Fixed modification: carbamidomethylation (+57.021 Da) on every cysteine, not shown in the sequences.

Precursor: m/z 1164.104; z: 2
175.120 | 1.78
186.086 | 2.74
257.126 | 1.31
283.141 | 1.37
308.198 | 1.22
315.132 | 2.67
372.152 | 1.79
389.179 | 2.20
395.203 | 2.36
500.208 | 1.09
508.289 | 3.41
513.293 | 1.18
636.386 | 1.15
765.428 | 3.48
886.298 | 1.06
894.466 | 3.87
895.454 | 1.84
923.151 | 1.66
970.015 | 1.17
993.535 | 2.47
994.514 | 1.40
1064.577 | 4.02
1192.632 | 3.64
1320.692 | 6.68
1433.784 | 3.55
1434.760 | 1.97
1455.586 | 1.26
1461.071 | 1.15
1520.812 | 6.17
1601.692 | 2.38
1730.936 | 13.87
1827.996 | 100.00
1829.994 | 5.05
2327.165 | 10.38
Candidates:
1. ANADQPPLSLQQAVESGLLGYR	high
Formula: C101H163N29O34 | Calculated monoisotopic mass: 2326.1917 Da | Backbone bonds with an ion: 16 of 21 | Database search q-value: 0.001 | From protein: ADP-L-glycero-D-manno-heptose-6-epimerase (hldD, Q9HYQ8) | Order not fixed by the main ion series: A1-N2, P7-L8, S16-L18, G20-Y21
Assigned peaks: y1 = 175.120, b2 = 186.086, b3 = 257.126, PPL internal = 308.198, ADQ internal = 315.132, b4 = 372.152, y3 = 395.203, b5 = 500.208, y4 = 508.289, y7 = 765.428, y8 = 894.466, y18-NH3 2+ = 970.015, y9 = 993.535, y10 = 1064.577, y11 = 1192.632, y12 = 1320.692, y13 = 1433.784, y14 = 1520.812, y16 = 1730.936, y17 = 1827.996

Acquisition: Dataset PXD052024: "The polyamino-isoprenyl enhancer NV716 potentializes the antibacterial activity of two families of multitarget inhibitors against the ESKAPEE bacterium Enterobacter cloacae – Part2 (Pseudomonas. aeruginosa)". Organism(s): Pseudomonas aeruginosa BWHPSA046. Recorded for this sample: strain: PAO1; material: total cell lysate; extract: streptavidin enrichment of desthiobiotin-clicked proteins. Protein cleavage by trypsin. The experiment used Q Exactive Plus as its mass spectrometer. Charge deconvolution was applied to those fragments whose charge was readable.